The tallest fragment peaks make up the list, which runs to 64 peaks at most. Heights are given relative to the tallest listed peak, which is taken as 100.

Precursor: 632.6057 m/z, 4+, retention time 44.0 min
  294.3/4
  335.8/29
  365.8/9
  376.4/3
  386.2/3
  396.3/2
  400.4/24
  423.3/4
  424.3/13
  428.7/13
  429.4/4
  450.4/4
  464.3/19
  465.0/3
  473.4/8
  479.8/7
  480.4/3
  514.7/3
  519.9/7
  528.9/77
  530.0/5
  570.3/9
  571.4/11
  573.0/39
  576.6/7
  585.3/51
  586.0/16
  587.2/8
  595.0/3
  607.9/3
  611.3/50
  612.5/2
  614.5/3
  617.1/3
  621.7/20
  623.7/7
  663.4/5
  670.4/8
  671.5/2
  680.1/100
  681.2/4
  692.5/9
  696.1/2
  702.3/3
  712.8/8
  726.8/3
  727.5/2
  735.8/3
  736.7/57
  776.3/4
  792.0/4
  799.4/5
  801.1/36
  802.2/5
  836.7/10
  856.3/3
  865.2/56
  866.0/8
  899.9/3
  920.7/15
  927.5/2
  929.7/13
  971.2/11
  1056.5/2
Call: [TMT6plex]-GHYT[Dehydrated]EGAELVDSVLDVVRK[TMT6plex] (prob. 0.70); alternatively [TMT6plex]-GHYTE[Dehydrated]GAELVDSVLDVVRK[TMT6plex] (prob. 0.20)
Explained peaks (first sequence): 335.8 is b_4^2, 365.8 is y_4^2, 376.4 is y_1, 396.3 is a_2, 400.4 is b_5^2, 424.3 is b_2, 428.7 is b_6^2, 464.3 is b_7^2, 528.9 is b_8^2, 573.0 is y_8^2, 585.3 is b_9^2, 587.2 is b_3, 670.4 is b_4, 671.5 is b_4 13C, 680.1 is y_10^2, 692.5 is b_11^2, 735.8 is b_12^2, 736.7 is y_11^2, 799.4 is b_5, 801.1 is y_12^2, 836.7 is y_13^2, 865.2 is y_14^2, 920.7 is y_15-18^2, 927.5 is b_7, 929.7 is y_15^2, 971.2 is y_16^2, 1056.5 is b_8

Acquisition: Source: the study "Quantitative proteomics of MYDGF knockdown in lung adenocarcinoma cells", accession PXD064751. Biological source: Homo sapiens. The study examines which biological processes MYDGF regulates in lung cells, following its identification as a candidate regulator in EGFR wild-type lung adenocarcinoma. Cells from a normal lung fibroblast line, an EGFR wild-type and an EGFR-mutant adenocarcinoma line were treated with control or MYDGF siRNA and compared by TMT 6-plex proteomics. All six runs are strong cation exchange fractions of one pooled TMT mix. Proteins were digested with trypsin. Fragmentation by CID; spectra measured on Orbitrap Fusion Lumos. Fragment masses are of low resolution, good to about 0.5 m/z.